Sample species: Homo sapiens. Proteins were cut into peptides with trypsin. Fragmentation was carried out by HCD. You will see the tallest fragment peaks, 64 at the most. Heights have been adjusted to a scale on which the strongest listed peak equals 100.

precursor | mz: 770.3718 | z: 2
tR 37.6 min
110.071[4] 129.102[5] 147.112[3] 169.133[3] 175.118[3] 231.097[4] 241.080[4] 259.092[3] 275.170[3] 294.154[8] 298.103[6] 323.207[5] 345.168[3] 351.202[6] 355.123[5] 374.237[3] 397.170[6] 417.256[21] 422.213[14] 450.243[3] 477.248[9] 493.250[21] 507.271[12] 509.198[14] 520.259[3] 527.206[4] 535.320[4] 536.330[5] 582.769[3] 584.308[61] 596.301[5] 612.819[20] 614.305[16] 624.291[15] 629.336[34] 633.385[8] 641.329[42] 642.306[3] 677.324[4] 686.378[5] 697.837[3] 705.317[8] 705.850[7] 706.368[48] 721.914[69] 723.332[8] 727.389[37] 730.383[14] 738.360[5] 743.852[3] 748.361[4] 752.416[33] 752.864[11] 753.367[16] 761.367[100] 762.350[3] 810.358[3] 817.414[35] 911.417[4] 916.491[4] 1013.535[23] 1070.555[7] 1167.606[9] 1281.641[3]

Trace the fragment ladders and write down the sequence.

The precursor appears at m/z 770.3718 with charge 2+; its neutral mass is 1538.729 Da.

y series, C-terminal residue first, counted from water plus a proton (19.018):
y1 147.112: +128.094 = K
y3 417.256: +270.144 = a gap consistent with N + R
y5 629.336: +212.080 = a gap consistent with D + P
y6 730.383: +101.047 = T
y7 817.414: +87.031 = S
y9 1013.535: +196.121 = a gap consistent with P + V
y10 1070.555: +57.020 = G
y11 1167.606: +97.051 = P
y(n) 1281.641: +114.035 = possibly N, or G + G
Final y -> MH+: 258.10 = possibly E + E

b-ion series, N-terminus onward, starting at 1.007 (a proton):
b2 259.092: +258.085 = possibly E + E
b(n) 527.206: +268.114 = a gap consistent with H + M
b(n) 723.332: +196.126 = a gap consistent with P + V
b(n) 810.358: +87.026 = S

Result: [258.085][114.035]PG[196.126]ST[212.080][270.144]K, incomplete where a mass is shown.

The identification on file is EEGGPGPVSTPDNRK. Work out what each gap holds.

EE accounts for the 258.085 gap (calc. 258.085).
GG accounts for the 114.035 gap (calc. 114.043).
PV accounts for the 196.126 gap (calc. 196.121).
PD accounts for the 212.080 gap (calc. 212.080).
NR accounts for the 270.144 gap (calc. 270.144).
Whole peptide: calculated 1538.732 Da, measured 1538.729.

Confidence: 99%
Matched peaks:
| m/z | ion |
|---|---|
| 129.10 | y1-18 |
| 147.11 | y1 |
| 231.10 | a2 |
| 241.08 | b2-18 |
| 259.09 | b2 |
| 298.10 | b3-18 |
| 351.20 | internal PGPV |
| 355.12 | b4-18 |
| 417.26 | y3 |
| 507.27 | y9(2+) |
| 509.20 | b6-18 |
| 527.21 | b6 |
| 584.31 | y11(2+) |
| 612.82 | y12(2+) |
| 629.34 | y5 |
| 641.33 | y13(2+) |
| 705.32 | b8-18 |
| 705.85 | y14(2+) |
| 723.33 | b8 |
| 730.38 | y6 |
| 761.37 | p-18(2+) |
| 810.36 | b9 |
| 817.41 | y7 |
| 1013.54 | y9 |
| 1070.56 | y10 |
| 1167.61 | y11 |
| 1281.64 | y13 |